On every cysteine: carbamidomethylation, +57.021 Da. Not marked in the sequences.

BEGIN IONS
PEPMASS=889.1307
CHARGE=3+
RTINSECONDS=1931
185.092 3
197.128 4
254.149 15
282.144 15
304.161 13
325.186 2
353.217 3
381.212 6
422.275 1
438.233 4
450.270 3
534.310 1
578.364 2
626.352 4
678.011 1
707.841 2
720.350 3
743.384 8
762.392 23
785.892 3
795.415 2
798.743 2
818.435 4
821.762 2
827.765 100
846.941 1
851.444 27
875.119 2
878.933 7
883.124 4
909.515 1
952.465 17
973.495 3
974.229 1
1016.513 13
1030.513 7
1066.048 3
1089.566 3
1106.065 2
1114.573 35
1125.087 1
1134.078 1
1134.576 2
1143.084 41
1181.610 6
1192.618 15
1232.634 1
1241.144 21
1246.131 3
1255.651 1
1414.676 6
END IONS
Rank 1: [Acetyl]-AAPVGPVKFWRPGTEGPGVSISEER
Certainty: 99%
Modifications: acetylation on the N-terminus; Elemental formula: C120H185N33O36; Calculated monoisotopic mass: 2664.3660 Da; Share of listed intensity explained: 90%; Bond coverage: 16 of 24; Protein: Probable ATP-dependent RNA helicase DHX35 (DHX35, Q9H5Z1); Protein's organism: Homo sapiens; Order not shown by the fragments: P12-E15, P17-V19, S20-E23
Assigned peaks: 185.092 [b2], 197.128 [int(PV)], 254.149 [a3], 282.144 [b3], 304.161 [y2], 325.186 [int(APVG)], 353.217 [a4], 381.212 [b4], 438.233 [b5], 450.270 [int(PVGPV)], 578.364 [int(PVGPVK)], 626.352 [b11++], 707.841 [y14++], 720.350 [y6], 785.892 [y15++], 795.415 [y22+++], 818.435 [b15++], 827.765 [y23+++], 846.941 [b16++], 851.444 [y24+++], 878.933 [y16++], 883.124 [precursor-H2O+++], 909.515 [b9], 952.465 [y17++], 973.495 [y9], 1016.513 [y18++], 1030.513 [y10], 1066.048 [y19++], 1106.065 [y20-NH3++], 1114.573 [y20++], 1134.078 [y21-H2O++], 1134.576 [y21-NH3++], 1143.084 [y21++], 1181.610 [b23++], 1192.618 [y22++], 1232.634 [y23-NH3++], 1241.144 [y23++], 1246.131 [b24++], 1414.676 [y14]

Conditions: The sample comes from Homo sapiens. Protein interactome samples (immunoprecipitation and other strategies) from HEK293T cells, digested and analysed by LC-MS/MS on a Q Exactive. Conditions of this sample: strain: HEK293T; material: cells. Peptides were produced with trypsin as the protease. How were the ions fragmented? By HCD.